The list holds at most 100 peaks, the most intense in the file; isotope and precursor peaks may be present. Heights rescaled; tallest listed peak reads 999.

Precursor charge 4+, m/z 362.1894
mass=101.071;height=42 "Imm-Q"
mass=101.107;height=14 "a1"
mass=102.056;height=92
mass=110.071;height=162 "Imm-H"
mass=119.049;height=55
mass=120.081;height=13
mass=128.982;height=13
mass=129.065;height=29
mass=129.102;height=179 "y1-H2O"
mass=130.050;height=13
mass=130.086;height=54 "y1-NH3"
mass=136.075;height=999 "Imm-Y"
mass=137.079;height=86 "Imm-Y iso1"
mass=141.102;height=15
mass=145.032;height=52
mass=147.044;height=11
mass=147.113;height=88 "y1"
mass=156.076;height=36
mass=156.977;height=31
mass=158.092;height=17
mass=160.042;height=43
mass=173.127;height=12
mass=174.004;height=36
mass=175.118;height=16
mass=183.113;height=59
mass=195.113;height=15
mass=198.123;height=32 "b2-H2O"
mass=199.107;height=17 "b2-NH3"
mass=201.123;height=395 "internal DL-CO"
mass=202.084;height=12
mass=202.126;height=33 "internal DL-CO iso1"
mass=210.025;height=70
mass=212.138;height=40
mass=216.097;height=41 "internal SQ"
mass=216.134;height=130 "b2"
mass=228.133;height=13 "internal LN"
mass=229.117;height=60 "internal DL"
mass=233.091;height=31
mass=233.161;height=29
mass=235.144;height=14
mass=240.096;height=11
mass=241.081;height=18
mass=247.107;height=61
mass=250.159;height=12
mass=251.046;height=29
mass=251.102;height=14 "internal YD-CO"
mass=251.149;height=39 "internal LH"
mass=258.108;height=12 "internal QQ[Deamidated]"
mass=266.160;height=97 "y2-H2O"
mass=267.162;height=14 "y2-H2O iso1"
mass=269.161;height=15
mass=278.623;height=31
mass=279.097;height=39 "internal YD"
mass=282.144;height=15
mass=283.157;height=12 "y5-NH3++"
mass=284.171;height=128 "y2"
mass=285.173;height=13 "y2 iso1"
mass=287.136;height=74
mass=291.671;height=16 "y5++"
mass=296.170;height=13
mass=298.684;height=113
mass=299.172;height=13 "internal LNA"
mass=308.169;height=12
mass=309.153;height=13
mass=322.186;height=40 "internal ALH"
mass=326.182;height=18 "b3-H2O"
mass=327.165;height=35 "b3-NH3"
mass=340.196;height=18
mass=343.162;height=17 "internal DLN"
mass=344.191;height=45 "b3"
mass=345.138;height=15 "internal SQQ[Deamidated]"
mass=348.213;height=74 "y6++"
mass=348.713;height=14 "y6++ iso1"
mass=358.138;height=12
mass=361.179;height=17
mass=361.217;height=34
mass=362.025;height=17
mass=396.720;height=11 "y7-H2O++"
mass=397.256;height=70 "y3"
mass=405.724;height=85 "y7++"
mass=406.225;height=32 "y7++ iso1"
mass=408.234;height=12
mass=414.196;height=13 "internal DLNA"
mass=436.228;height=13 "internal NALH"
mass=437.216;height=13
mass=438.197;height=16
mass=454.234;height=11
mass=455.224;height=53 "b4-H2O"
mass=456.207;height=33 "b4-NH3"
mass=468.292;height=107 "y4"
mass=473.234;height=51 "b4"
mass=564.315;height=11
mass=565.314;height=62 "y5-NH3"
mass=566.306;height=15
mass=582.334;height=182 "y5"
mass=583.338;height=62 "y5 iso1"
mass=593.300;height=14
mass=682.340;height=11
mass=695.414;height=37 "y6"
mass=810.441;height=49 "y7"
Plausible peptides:
1. KSQQ[Deamidated]YDLNALHK 98%
PTMs: deamidation on Q4
Elemental formula: C63H100N18O21
Monoisotopic mass: 1444.7310 Da
Mass error: -1.8 ppm
Order taken from the database: K1-S2

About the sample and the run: The sample originates from Homo sapiens. Proteolysis: trypsin. The spectra were recorded with HCD fragmentation.